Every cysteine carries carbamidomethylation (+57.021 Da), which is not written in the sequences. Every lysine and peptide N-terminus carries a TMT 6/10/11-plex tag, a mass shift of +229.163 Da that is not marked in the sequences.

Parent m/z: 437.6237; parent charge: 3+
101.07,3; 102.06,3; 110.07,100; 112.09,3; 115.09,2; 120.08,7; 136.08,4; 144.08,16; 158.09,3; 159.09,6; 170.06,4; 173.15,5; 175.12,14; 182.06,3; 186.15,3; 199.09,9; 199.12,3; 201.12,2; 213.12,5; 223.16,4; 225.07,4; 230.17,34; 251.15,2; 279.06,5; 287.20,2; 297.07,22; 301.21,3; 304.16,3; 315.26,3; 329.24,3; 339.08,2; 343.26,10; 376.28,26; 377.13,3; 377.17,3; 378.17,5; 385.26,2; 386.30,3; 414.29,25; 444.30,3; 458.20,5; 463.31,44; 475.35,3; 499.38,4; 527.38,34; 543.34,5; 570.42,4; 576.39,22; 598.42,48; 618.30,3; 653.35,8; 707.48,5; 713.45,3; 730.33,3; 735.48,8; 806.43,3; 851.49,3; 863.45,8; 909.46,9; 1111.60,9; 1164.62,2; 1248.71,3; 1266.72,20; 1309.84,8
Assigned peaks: y1+ +K (376.28); y2+ +S (463.31); y3+ +I (576.39); y4+ +H (713.45); b1+ +L (343.26); b2+ +A (414.29); b3+ +L (527.38); b4+ +A (598.42); b5+ +H (735.48); a1+ (315.26); a2+ (386.30); a3+ (499.38); a4+ (570.42); a5+ (707.48); int. IS (201.12); int. HI-CO (223.16); int. HI (251.15); Imm-H (110.07); cleaved tag (230.17)
Interpretation: LALAHISK
Chance of being right: 99%
PTMs: only the fixed ones | Precursor error: +0.4 ppm | Explained intensity: 61% | Bond coverage: 7 of 7 | Protein: ABC transporter ATP-binding protein (H16_A0938, Q0KD37) | Order not fixed by the main ion series: none

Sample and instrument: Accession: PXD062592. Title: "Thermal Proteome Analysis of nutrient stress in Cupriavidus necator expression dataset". Species: Cupriavidus necator H16. Proteins were cut into peptides with trypsin. The instrument was Q Exactive. Multiply charged fragments may be listed at their singly charged m/z, since the data were charge-deconvoluted.